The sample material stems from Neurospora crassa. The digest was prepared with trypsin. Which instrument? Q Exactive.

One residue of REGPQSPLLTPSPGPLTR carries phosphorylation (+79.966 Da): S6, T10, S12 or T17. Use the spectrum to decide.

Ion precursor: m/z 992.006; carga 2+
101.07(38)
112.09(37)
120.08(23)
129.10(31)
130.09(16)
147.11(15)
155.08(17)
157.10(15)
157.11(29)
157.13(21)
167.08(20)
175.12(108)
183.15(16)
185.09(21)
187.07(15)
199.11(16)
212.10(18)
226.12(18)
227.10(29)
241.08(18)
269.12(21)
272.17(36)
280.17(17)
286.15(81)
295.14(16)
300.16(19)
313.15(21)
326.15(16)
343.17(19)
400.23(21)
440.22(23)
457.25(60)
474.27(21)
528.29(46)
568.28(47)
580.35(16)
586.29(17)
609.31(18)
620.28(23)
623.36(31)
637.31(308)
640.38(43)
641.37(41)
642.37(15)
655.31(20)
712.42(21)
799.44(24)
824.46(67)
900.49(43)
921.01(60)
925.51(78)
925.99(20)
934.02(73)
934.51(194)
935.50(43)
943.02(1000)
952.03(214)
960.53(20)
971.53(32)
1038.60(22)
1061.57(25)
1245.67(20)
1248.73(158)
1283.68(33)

The modification resides on S6; written in full, REGPQS(+79.97)PLLTPSPGPLTR. ion(s): y9 at 925.51, y10 at 1038.60 and y12 at 1248.73 | fits: S6 | does not fit: T10. Evidence: y8 at 824.46, y9 at 925.51 and y12 at 1248.73. Fits S6. Does not fit S12. Supporting ion data: y8 at 824.46, y9 at 925.51 and y12 at 1248.73. Fit: S6, not T17.

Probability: 99%
Matched peaks: y1 at 175.12; y6 at 640.38; y8 at 824.46; y9 at 925.51; y10 at 1038.60; y12 at 1248.73; b2 at 286.15; b3 at 343.17; b4 at 440.22; b5 at 568.28; y1-H2O at 157.11; y6-NH3 at 623.36; b2-NH3 at 269.12; b3-NH3 at 326.15; b6-H3PO4 at 637.31; b9-H3PO4 at 960.53; b10-H3PO4 at 1061.57; b12-H3PO4 at 1245.67; p-H3PO4²⁺ at 943.02; GP internal at 155.08; PS-CO internal at 157.10; PS-H2O internal at 167.08; PS internal at 185.09; EG internal at 187.07; TP internal at 199.11; PQ internal at 226.12; immonium Q at 101.07; immonium R-NH3 at 112.09